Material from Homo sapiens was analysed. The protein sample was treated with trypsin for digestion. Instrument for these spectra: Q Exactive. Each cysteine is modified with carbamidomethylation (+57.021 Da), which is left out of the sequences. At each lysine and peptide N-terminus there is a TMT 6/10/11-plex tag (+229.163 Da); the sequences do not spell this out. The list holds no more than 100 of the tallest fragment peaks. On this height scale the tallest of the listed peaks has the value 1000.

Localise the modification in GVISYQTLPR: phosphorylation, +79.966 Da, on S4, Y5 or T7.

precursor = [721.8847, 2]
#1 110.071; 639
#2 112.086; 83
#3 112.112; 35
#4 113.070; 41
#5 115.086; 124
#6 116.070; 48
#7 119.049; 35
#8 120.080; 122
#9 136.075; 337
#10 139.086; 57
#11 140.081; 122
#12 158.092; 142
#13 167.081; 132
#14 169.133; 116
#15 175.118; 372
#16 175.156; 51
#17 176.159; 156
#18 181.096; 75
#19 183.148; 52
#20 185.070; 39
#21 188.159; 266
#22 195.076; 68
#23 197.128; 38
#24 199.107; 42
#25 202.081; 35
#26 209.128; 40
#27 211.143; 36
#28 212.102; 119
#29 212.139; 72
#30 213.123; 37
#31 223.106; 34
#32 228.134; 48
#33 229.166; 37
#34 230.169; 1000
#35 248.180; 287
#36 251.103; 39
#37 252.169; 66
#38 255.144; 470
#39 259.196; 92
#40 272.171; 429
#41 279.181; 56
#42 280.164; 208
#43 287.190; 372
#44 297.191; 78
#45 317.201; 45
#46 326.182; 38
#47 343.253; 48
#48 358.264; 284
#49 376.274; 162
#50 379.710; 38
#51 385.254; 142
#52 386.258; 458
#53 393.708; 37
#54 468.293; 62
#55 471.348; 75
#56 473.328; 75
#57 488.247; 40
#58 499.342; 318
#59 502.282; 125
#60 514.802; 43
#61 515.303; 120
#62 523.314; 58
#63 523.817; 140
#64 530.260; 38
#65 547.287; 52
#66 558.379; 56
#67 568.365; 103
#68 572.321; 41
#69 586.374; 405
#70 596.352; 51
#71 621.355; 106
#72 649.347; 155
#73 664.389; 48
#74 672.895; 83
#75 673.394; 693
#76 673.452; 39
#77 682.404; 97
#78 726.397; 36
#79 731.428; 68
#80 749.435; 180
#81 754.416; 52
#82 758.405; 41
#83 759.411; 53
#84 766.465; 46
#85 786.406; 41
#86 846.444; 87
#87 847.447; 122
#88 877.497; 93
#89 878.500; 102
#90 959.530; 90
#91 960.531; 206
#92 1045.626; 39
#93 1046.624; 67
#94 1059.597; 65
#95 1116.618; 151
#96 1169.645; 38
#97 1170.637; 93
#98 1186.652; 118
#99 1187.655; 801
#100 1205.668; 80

The peptide is GVISYQT(ph)LPR, with the modification on T7. b5 at 749.435 and b6 at 877.497: consistent with T7, not with Y5. T7 accounts for b4 at 586.374, b5 at 749.435 and b6 at 877.497, which S4 cannot do.

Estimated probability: 0.99
Assigned peaks:
112.09: imm. R-NH3
136.08: imm. Y
158.09: y1-NH3
175.12: y1
230.17: intact tag
255.14: y2-NH3
259.20: a1
272.17: y2
287.19: b1
358.26: a2
385.25: y3
386.26: b2
468.29: y4-H3PO4
471.35: a3
499.34: b3
558.38: a4
568.37: b4-H2O
586.37: b4
596.35: y5-H3PO4
672.90: precursor-H3PO4²⁺
731.43: b5-H2O
749.44: b5
759.41: y6-H3PO4
846.44: y7-H3PO4
877.50: b6
878.50: b6 isotope
959.53: y8-H3PO4
960.53: b7-H3PO4